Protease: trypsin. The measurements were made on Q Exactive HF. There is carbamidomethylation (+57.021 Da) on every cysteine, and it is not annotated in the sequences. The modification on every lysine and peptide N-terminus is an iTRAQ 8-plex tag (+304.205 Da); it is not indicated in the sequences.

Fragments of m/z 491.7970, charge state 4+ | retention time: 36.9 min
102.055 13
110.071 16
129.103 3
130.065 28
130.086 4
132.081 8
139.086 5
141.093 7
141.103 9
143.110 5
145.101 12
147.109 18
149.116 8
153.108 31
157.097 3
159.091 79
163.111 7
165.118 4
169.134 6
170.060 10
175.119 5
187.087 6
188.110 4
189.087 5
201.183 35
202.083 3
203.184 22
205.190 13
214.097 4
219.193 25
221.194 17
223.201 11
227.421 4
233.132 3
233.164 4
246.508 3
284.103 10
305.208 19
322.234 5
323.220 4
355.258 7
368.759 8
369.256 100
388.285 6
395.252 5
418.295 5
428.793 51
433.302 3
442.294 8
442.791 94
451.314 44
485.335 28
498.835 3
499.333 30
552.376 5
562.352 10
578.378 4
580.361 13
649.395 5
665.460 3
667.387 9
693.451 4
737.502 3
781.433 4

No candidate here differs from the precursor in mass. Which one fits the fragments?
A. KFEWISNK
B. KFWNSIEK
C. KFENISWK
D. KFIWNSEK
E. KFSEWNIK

Answer: D

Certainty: near certain, 99%
Labelled peaks:
| m/z | ion |
|---|---|
| 369.256 | b1++ |
| 442.791 | b2++ |
| 159.091 | imm. W |
| 451.314 | y1 |
| 499.333 | b3++ |
| 305.208 | intact tag |
| 580.361 | y2 |
| 102.055 | imm. E |
| 562.352 | y2-H2O |
| 667.387 | y3 |
| 649.395 | b5++ |
| 781.433 | y4 |
| 737.502 | b1 |
| 433.302 | y1-H2O |